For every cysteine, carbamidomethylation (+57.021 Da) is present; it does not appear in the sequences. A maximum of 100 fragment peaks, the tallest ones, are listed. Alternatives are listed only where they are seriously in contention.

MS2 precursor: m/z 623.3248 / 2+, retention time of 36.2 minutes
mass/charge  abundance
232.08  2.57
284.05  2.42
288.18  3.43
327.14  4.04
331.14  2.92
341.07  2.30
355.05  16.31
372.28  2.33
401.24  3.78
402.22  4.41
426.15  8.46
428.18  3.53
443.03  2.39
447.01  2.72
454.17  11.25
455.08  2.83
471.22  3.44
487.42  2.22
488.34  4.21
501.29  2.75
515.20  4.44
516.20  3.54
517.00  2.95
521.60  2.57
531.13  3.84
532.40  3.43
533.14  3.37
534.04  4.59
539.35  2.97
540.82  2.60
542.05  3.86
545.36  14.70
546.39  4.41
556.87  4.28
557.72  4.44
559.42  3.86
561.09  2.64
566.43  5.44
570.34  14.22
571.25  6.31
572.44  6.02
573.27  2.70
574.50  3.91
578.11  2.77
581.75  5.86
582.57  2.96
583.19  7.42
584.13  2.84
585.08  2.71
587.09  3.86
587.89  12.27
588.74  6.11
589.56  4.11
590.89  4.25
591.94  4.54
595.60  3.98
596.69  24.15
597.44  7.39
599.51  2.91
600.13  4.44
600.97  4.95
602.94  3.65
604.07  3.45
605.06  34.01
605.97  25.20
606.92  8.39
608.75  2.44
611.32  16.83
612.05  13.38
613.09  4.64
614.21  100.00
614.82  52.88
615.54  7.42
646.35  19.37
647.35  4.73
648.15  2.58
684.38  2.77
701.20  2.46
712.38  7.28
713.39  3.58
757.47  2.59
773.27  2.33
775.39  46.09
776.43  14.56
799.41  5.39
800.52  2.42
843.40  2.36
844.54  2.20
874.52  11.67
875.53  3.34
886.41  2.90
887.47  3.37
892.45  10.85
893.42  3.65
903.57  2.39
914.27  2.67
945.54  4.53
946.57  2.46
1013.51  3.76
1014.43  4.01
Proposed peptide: QGDAVETGSIIR [0.99]
Mass error: -0.8 ppm
Backbone bonds with an ion: 8 of 11
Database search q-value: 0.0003
Observed mass: 1244.635 Da
Order taken from the database: Q1-D3, I11-R12
Peaks accounted for:
  284.05 b3-17
  288.18 y2
  355.05 b4-17
  372.28 b4
  401.24 y3
  454.17 b5-17
  455.08 b5-17 M+1
  488.34 y4
  545.36 y5
  546.39 y5 M+1
  583.19 b6-17
  584.13 b6-17 M+1
  614.21 precursor-18^2
  646.35 y6
  647.35 y6 M+1
  775.39 y7
  776.43 y7 M+1
  874.52 y8
  875.53 y8 M+1
  945.54 y9
  946.57 y9 M+1

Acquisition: Proteolysis: trypsin. Which fragmentation method? CID. Fragment m/z values are accurate only to about 0.5.